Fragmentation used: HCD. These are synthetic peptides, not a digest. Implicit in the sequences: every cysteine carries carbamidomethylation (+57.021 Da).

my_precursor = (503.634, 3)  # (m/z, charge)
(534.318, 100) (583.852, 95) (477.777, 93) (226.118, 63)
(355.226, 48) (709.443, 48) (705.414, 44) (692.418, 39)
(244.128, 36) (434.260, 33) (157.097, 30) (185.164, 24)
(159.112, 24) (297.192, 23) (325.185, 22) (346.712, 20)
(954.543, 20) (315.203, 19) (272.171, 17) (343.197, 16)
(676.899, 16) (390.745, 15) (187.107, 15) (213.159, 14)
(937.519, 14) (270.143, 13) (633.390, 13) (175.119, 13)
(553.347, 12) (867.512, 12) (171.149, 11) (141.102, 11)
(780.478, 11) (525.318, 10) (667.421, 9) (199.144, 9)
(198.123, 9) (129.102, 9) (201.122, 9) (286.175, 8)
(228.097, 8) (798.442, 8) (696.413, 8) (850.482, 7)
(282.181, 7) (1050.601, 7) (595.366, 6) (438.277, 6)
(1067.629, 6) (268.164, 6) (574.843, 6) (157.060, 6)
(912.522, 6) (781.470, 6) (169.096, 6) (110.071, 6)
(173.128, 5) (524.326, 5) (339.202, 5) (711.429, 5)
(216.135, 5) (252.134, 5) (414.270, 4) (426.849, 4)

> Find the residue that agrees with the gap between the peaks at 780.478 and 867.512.
The distance between the peaks is 87.034, which fits the residue mass of serine (S), 87.032.

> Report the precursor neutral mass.
From (m/z − 1.00728) × 3 we get 1507.880 Da.

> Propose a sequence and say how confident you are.
VGSVVLSSAPALRPR - 0.99

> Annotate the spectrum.
y1 (175.119); y2 (272.171); y6 (709.443); y6++ (355.226); y7 (780.478); y7++ (390.745); y8 (867.512); y8++ (434.260); y9 (954.543); y9++ (477.777); y10 (1067.629); y10++ (534.318); y11++ (583.852); y12++ (633.390); y13++ (676.899); y14++ (705.414); b2 (157.097); b3 (244.128); b4 (343.197); y4-NH3 (524.326); y5-NH3 (595.366); y6-NH3 (692.418); y6-NH3++ (346.712); y8-NH3 (850.482); y9-NH3 (937.519); y10-NH3 (1050.601); y10-H2O++ (525.318); y11-H2O++ (574.843); y14-H2O++ (696.413); b3-H2O (226.118); b4-H2O (325.185); a2 (129.102); a3 (216.135); a4 (315.203); int. AP-CO (141.102); int. SV-CO (159.112); int. AP (169.096); int. VV-CO (171.149); int. LS-CO (173.128); int. VL-CO (185.164); int. SV (187.107); int. VV (199.144); int. LS (201.122); int. VL (213.159); int. SVV-H2O (268.164); int. PAL (282.181); int. SVV (286.175)

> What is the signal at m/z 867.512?
m/z 867.512: y8, the last 8 residues (SAPALRPR), charge 1+.

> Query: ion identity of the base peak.
The signal at m/z 534.318 corresponds to y10++, namely the last 10 residues (LSSAPALRPR), charge 2+.

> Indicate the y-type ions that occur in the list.
y1, y2, y6, y7, y8, y9, y10, y11, y12, y13 and y14.